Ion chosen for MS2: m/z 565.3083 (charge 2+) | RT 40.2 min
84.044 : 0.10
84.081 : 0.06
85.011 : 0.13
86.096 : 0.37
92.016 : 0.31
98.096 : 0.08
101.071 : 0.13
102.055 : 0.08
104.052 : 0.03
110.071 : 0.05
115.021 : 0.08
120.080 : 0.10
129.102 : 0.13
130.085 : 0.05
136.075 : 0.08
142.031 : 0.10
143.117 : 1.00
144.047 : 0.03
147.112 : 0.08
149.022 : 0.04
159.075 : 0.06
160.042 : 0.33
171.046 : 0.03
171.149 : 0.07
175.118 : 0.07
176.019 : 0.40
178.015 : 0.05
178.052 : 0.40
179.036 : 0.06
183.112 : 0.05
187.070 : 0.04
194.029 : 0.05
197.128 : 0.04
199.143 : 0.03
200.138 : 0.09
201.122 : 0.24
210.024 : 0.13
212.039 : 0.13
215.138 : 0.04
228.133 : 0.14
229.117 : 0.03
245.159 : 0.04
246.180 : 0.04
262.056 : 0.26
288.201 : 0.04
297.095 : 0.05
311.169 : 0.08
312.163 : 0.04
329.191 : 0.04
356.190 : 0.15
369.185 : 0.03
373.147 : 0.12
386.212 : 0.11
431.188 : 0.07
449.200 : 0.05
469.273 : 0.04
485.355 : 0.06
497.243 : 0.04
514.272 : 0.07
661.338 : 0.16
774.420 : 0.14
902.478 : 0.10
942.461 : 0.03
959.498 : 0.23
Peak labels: 175.12 is y1, 329.19 is y3, 386.21 is y4, 514.27 is y5, 661.34 is y6, 774.42 is y7, 902.48 is y8, 959.50 is y9, 228.13 is b2, 356.19 is b3, 469.27 is b4, 312.16 is y3-NH3, 369.19 is y4-NH3, 497.24 is y5-NH3, 143.12 is a1, 200.14 is a2, 84.04 is Imm-Q-NH3, 86.10 is Imm-L/I, 101.07 is Imm-Q, 120.08 is Imm-F
Putative peptide: [+57.0215]-LGQLFQGPGR [45%]; else [+57.0215]-IGQLFQGPGR [45%]
Neutral mass: 1128.602 Da

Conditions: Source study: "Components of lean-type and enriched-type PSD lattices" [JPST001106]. The protein sample was treated with trypsin for digestion. The fragmentation method was HCD, and the measurements were made on Q Exactive.